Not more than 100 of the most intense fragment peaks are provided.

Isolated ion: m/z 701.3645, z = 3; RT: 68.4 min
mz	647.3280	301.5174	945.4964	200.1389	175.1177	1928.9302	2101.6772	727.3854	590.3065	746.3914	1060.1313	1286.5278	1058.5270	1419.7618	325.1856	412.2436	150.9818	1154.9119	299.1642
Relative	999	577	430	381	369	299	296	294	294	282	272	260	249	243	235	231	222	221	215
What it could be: {"NLPNLMPFMVGAAVGAVMNR": "90%"}
Elemental formula: C92H152N26O24S3
Intensity explained: 51%
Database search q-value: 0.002
Measured neutral mass: 2101.072 Da
Order not fixed by the main ion series: N1-P3, N4-M9, G11-A13, A16-N19
Peaks accounted for:
m/z 175.1177: y1
m/z 200.1389: a2
m/z 325.1856: b3
m/z 590.3065: y5
m/z 647.3280: y6
m/z 746.3914: y7
m/z 945.4964: y10
m/z 1058.5270: b9

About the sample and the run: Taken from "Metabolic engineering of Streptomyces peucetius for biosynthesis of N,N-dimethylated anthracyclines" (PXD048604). Organism: Streptomyces peucetius subsp. caesius. For digestion, trypsin was used. Recorded with HCD fragmentation (instrument: Q Exactive HF).